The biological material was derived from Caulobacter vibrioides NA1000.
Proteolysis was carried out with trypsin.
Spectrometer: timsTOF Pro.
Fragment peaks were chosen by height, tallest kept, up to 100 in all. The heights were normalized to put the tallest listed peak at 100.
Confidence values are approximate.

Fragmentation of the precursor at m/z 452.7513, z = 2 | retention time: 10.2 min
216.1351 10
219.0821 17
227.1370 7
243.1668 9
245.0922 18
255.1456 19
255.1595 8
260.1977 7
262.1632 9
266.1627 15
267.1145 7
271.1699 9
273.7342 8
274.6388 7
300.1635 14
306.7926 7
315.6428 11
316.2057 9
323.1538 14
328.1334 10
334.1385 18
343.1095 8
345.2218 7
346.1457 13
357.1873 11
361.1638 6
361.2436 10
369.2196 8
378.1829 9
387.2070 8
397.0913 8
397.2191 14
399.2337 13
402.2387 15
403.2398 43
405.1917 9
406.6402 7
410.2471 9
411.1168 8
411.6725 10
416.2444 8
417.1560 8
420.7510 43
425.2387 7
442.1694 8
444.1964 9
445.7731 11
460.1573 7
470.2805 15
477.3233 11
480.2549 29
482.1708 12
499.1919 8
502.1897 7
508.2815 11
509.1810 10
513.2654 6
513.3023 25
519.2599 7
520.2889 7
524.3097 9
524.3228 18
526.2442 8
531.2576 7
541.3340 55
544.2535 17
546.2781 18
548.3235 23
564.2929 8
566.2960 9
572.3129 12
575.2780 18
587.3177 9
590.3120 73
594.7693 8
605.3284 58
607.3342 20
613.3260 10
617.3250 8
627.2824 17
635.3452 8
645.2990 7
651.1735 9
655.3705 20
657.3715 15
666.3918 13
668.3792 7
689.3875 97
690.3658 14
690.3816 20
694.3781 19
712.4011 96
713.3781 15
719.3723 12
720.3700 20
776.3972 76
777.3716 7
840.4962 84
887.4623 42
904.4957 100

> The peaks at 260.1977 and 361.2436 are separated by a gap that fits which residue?
Gap of 101.0459 observed, consistent with residue mass 101.0477 for threonine (T).

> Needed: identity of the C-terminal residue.
Lysine, written K.

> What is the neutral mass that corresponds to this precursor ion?
The value is 903.488 Da, the product of (m/z − 1.00728) and 2.

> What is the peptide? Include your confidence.
1. KGNPM[+15.9949]TIK [99%]

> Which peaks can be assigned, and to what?
904.4957,precursor
712.4011,y7-CH4SO
776.3972,y7
605.3284,y5
541.3340,y5-CH4SO
420.7510,precursor-CH4SO²⁺
480.2549,b5-CH4SO
544.2535,b5
627.2824,b6-H2O
397.2191,b4
323.1538,b6²⁺
300.1635,b3
719.3723,y6
508.2815,y4
361.2436,y3
587.3177,y5-H2O
243.1668,y2-NH3
526.2442,b5-H2O
260.1977,y2
645.2990,b6

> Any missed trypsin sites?
1 skipped, after K1.

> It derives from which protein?
Glutathione peroxidase (CCNA_02273, A0A0H3CBN3), residues 60 to 67.

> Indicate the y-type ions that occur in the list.
y2, y3, y4, y5, y6 and y7.

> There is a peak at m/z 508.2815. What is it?
What appears at m/z 508.2815 is y4, namely the last 4 residues (MTIK), charge 1+.